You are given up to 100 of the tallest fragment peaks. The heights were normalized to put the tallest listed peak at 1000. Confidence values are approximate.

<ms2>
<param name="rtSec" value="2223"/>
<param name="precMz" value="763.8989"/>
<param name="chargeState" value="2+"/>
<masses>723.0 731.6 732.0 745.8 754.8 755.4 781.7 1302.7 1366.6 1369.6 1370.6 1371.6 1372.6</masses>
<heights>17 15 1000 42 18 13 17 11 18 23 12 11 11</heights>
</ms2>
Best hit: [+304.2071]-SASVNGGM[+15.9949]AAVSR
Match confidence: possible, 60%
Lower-ranked matches: anything else, possible, 40%
Observed mass: 1525.783 Da
Ions assigned: no assignments

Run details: Species of origin: Streptomyces formicae. Sample details: material: whole-cell biomass; medium: SFM agar; time: 5 days growth. The sample was digested using trypsin. MS/MS on Orbitrap Eclipse, fragmentation by CID. Fragment tolerance: 0.5 m/z.